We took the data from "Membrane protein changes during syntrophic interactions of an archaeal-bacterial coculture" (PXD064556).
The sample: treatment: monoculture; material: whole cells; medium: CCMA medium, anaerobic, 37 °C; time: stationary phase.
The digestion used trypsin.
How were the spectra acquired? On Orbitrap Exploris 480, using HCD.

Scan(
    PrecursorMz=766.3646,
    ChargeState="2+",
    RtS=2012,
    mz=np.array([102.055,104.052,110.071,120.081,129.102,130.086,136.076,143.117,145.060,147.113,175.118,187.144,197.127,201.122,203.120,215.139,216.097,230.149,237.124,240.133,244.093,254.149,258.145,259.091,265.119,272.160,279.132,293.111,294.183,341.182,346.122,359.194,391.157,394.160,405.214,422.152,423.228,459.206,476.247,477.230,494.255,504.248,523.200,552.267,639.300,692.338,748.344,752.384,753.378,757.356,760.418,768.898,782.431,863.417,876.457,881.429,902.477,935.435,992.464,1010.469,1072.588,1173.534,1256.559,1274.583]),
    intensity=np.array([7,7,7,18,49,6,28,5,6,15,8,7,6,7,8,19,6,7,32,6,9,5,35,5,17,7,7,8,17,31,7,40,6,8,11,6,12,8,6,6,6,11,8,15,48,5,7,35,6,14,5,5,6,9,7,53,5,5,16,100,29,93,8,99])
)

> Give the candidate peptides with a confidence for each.
SGITYEELSEEFK, firm

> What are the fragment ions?
102.055 = imm E, 120.081 = imm F, 129.102 = y1-H2O, 130.086 = y1-NH3, 136.076 = imm Y, 145.060 = b2, 147.113 = y1, 187.144 = int IT-CO, 197.127 = int IT-H2O, 201.122 = int LS, 215.139 = int IT, 230.149 = a3, 237.124 = int TY-CO, 240.133 = b3-H2O, 254.149 = int GIT-H2O, 258.145 = b3, 259.091 = int EE, 265.119 = int TY, 272.160 = int GIT, 293.111 = int YE, 294.183 = y2, 341.182 = b4-H2O, 359.194 = b4, 394.160 = int TYE, 405.214 = y3-H2O, 423.228 = y3, 459.206 = int EELS, 504.248 = b5-H2O, 552.267 = y4, 639.300 = y5, 752.384 = y6, 757.356 = p-H2O²⁺, 863.417 = y7-H2O, 881.429 = y7, 992.464 = y8-H2O, 1010.469 = y8, 1173.534 = y9, 1274.583 = y10

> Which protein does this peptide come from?
Phosphoribosyl-ATP pyrophosphatase (hisE, P62348, Methanococcus maripaludis), residues 80 to 92.